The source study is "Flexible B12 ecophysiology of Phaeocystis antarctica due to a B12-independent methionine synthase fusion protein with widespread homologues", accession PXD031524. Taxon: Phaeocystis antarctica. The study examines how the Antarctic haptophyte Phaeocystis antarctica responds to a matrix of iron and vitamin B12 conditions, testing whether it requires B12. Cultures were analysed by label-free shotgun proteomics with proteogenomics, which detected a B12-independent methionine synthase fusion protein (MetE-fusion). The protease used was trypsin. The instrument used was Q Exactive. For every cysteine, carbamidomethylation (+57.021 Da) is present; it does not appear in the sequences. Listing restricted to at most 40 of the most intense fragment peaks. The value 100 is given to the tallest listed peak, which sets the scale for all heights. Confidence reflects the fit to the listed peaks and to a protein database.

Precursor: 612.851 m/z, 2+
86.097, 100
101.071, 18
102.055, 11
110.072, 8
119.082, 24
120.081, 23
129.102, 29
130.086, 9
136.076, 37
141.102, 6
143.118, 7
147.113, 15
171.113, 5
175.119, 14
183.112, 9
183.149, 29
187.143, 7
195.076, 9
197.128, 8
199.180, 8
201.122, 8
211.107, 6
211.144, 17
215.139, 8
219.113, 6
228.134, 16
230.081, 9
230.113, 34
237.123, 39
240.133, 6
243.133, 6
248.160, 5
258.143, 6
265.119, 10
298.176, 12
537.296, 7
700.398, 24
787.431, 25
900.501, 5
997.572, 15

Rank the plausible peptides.
LNPLSPEVISR
Match confidence: 99%

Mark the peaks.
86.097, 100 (imm L/I)
101.071, 18 (?)
102.055, 11 (imm E)
110.072, 8 (?)
119.082, 24 (?)
120.081, 23 (?)
129.102, 29 (?)
130.086, 9 (?)
136.076, 37 (?)
141.102, 6 (?)
143.118, 7 (?)
147.113, 15 (?)
171.113, 5 (?)
175.119, 14 (y1)
183.112, 9 (?)
183.149, 29 (?)
187.143, 7 (?)
195.076, 9 (?)
197.128, 8 (?)
199.180, 8 (?)
201.122, 8 (?)
211.107, 6 (b2-NH3)
211.144, 17 (?)
215.139, 8 (?)
219.113, 6 (?)
228.134, 16 (b2)
230.081, 9 (?)
230.113, 34 (?)
237.123, 39 (?)
240.133, 6 (?)
243.133, 6 (?)
248.160, 5 (?)
258.143, 6 (?)
265.119, 10 (?)
298.176, 12 (PLS internal)
537.296, 7 (?)
700.398, 24 (y6)
787.431, 25 (y7)
900.501, 5 (?)
997.572, 15 (y9)